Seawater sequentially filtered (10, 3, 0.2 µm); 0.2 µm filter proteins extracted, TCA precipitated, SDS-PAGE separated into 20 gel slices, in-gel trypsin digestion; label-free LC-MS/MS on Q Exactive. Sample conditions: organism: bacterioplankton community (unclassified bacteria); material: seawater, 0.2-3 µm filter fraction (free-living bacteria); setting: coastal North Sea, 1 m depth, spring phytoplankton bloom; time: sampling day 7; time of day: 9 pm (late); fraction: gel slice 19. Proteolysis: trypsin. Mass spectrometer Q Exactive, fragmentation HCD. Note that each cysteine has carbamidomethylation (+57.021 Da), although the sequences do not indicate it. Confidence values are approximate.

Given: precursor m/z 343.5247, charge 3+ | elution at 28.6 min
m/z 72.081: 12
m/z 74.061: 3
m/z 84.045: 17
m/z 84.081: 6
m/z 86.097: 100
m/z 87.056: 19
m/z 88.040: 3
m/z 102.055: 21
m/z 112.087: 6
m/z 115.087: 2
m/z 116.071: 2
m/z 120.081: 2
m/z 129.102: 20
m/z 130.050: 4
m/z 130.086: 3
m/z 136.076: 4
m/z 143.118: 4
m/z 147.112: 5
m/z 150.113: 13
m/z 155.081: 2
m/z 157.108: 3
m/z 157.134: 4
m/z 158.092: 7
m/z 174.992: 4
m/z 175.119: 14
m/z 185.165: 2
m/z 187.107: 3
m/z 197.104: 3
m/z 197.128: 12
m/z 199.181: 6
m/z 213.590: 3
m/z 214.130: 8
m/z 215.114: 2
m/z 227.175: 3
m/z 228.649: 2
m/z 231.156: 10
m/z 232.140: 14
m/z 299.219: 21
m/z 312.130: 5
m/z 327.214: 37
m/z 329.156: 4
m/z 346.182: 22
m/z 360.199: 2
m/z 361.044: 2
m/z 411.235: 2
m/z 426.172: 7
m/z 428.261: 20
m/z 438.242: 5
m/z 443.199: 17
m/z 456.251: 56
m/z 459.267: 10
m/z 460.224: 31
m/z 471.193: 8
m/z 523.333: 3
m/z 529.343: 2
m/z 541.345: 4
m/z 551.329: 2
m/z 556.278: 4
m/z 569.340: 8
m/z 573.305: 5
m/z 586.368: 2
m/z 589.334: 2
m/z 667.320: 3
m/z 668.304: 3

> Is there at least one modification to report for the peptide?
No modifications to list.

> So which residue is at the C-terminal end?
Arginine [R].

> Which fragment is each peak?
m/z 175.119: y1 +R
m/z 232.140: y2 +G
m/z 346.182: y3 +N
m/z 460.224: y4 +N
m/z 573.305: y5 +L
m/z 214.130: b2 +RG
m/z 327.214: b3 +I
m/z 456.251: b4 +E
m/z 569.340: b5 +L
m/z 157.108: y1-H2O
m/z 158.092: y1-NH3
m/z 215.114: y2-NH3
m/z 329.156: y3-NH3
m/z 443.199: y4-NH3
m/z 556.278: y5-NH3
m/z 197.104: b2-NH3
m/z 438.242: b4-H2O
m/z 551.329: b5-H2O
m/z 299.219: a3
m/z 428.261: a4
m/z 541.345: a5
m/z 84.045: immonium E-H2O
m/z 86.097: immonium L/I
m/z 87.056: immonium N
m/z 102.055: immonium E
m/z 112.087: immonium R-NH3

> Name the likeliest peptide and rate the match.
RGIELNNGR (confident)